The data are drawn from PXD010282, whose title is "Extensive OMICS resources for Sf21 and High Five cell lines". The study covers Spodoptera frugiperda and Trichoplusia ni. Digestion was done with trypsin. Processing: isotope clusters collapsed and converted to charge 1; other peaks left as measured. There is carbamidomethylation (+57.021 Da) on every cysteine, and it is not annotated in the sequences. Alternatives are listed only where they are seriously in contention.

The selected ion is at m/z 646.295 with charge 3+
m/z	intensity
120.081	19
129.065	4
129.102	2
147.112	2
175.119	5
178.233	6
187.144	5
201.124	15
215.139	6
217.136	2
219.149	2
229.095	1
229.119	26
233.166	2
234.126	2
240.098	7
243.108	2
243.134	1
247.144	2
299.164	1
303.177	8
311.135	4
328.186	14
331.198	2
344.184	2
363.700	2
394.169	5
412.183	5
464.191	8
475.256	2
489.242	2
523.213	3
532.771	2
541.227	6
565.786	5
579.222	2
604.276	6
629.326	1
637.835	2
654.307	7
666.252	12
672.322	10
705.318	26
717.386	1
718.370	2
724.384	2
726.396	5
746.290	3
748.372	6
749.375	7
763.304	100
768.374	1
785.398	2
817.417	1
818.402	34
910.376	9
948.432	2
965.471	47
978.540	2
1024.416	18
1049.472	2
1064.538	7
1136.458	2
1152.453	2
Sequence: EQATELLQNFPSDCER
Reliability: 99%
Also possible: none found
Bond coverage: 9 of 15
Source protein: Charged multivesicular body protein 7 isoform X1 (LOC113492259, A0A7E5VB27)
Position in protein: 165-180
Measured neutral mass: 1935.863 Da
Order taken from the database: E1-L6, C14-E15
Fragment assignments: 763.30 = y6; 120.08 = imm(F); 1024.42 = y8; 666.25 = y5; 672.32 = b6; 910.38 = y7; 464.19 = y3; 240.10 = b2-H2O; 654.31 = b6-H2O; 541.23 = b5-H2O; 215.14 = internal-EL-CO; 175.12 = y1; 412.18 = b4-H2O; 311.14 = b3-H2O; 746.29 = y6-NH3; 579.22 = y4; 243.11 = internal-QN; 344.18 = internal-TEL; 785.40 = b7; 768.37 = b7-NH3; 243.13 = internal-EL